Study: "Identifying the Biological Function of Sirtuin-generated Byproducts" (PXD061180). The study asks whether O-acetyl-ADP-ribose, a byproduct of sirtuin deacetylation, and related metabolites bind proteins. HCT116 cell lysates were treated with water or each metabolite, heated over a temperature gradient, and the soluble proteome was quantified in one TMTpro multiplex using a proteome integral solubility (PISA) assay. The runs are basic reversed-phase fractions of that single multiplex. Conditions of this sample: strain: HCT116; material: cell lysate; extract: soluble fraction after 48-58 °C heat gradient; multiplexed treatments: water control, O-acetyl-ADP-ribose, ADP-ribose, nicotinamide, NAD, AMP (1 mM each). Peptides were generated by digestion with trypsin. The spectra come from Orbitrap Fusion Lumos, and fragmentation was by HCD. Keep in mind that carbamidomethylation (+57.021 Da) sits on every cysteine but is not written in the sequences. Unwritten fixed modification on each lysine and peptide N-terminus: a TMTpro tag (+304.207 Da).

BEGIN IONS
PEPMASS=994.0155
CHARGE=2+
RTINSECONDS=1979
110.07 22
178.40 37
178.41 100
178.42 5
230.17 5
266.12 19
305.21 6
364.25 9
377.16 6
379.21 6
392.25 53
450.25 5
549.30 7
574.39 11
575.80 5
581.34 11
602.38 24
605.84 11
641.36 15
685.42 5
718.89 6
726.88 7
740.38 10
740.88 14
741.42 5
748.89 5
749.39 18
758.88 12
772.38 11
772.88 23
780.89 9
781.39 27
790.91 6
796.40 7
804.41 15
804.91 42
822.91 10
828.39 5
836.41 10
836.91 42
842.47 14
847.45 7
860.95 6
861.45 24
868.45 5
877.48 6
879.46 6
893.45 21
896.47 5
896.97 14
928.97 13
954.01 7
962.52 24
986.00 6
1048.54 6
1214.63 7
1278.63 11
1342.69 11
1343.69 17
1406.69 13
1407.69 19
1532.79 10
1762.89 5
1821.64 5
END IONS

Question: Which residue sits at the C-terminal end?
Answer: L/I, that is, leucine or isoleucine.

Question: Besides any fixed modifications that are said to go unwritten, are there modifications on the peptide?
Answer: Yes, modified as follows: oxidation on M4.

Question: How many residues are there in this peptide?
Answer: Peptide length = 15 residues.

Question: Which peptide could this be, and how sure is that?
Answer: {"SPIM(+15.99)QGNTEQHQLAL": "99%"}

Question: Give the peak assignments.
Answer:
  581.34 y5
  392.25 b1
  602.38 b3
  877.48 b5
  1048.54 b7
  1278.63 b9
  1406.69 b10
  772.38 b11++
  836.41 b12++
  685.42 b4-CH4SO
  1214.63 b9-CH4SO
  1342.69 b10-CH4SO
  364.25 a1
  574.39 a3
  379.21 int. HQL
  450.25 int. HQLA
  110.07 imm(H)
  305.21 cleaved tag
  1343.69 b10-CH4SO M+1
  1407.69 b10 M+1

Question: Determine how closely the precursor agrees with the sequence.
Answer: Computed m/z 994.0155, giving 0.0 ppm error.